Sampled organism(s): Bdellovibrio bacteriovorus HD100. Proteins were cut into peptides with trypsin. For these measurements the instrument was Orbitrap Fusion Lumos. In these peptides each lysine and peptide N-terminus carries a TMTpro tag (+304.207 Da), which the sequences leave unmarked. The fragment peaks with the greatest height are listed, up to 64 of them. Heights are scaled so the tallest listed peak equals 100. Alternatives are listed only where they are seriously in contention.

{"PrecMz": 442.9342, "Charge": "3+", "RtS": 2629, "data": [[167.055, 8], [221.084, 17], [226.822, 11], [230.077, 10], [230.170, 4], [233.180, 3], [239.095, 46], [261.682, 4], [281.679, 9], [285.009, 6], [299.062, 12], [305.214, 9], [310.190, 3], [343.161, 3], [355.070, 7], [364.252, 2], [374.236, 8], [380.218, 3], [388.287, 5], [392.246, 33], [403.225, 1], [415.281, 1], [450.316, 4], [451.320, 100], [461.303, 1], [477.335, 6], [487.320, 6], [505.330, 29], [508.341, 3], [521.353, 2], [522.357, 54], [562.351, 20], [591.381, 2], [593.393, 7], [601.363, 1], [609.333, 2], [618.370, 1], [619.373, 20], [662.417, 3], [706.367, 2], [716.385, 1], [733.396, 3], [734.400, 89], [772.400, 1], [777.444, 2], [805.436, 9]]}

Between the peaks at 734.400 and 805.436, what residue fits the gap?
The difference is 71.036, which corresponds to alanine (A), residue mass 71.037.

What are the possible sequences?
1) SLGGDAAK (99%)

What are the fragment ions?
451.320 y1; 522.357 y2; 261.682 y2^2; 593.393 y3; 392.246 b1; 505.330 b2; 562.351 b3; 619.373 b4; 734.400 b5; 805.436 b6; 403.225 y6-17^2; 487.320 b2-18; 601.363 b4-18; 716.385 b5-18; 364.252 a1; 477.335 a2; 591.381 a4; 777.444 a6; 230.077 int GGD; 343.161 int LGGD; 305.214 intact tag

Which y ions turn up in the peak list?
y1, y2 and y3.

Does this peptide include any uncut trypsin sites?
There are none.

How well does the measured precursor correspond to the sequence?
Error in ppm: +0.6 (calculated m/z 442.9339).

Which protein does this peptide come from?
S1/P1 Nuclease (Bd0441, Q6MQM4), residues 64 to 71.